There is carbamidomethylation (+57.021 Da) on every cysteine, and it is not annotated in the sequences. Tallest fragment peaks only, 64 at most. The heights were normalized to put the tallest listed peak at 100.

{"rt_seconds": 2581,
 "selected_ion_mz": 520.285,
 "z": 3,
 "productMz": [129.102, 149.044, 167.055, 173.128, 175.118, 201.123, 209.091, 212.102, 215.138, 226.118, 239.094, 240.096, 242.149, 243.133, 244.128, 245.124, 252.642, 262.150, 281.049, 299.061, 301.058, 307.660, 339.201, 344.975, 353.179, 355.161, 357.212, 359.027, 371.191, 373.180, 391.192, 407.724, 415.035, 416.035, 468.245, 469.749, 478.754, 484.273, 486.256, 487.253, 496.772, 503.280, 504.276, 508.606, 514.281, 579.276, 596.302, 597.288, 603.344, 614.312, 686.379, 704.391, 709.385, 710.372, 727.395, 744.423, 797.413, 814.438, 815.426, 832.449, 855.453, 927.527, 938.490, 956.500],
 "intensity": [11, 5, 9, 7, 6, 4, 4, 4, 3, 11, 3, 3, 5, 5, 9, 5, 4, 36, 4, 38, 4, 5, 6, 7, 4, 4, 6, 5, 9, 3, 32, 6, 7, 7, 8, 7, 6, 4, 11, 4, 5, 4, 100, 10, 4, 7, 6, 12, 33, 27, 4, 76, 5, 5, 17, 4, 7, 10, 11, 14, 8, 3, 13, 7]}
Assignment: DKLEQLQTVLESR
P(correct): 0.99
Mods: none
Elemental formula: C66H115N19O24
Calculated monoisotopic mass: 1557.8362 Da
Intensity explained: 79%
Protein match: Minichromosome maintenance domain-containing protein 2 (MCMDC2, Q4G0Z9)
Position in protein: 419-431
Organism: Homo sapiens
Stretches of unproven order: D1-K2
Ions assigned: y1 (175.12), y2 (262.15), y3 (391.19), y4 (504.28), y4(2+) (252.64), y5 (603.34), y6 (704.39), y7 (832.45), b2 (244.13), b3 (357.21), b4 (486.26), b5 (614.31), b5(2+) (307.66), b6 (727.40), b7 (855.45), b8 (956.50), b8(2+) (478.75), y2-NH3 (245.12), y3-H2O (373.18), y4-NH3 (487.25), y6-H2O (686.38), y7-H2O (814.44), y7-NH3 (815.43), y7-H2O(2+) (407.72), y8-H2O (927.53), b2-H2O (226.12), b3-H2O (339.20), b4-H2O (468.25), b5-H2O (596.30), b5-NH3 (597.29), b6-H2O (709.39), b6-NH3 (710.37), b8-H2O (938.49), b8-H2O(2+) (469.75), precursor-H2O(3+) (514.28), int TV-CO (173.13), int TV (201.12), int LE-CO (215.14), int QL (242.15), int LE (243.13), int LEQ-H2O (353.18), int LEQ (371.19), int LEQL (484.27)

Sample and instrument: The sample under study is from Homo sapiens. Peptides were generated by digestion with trypsin. Note that fragmentation was by HCD.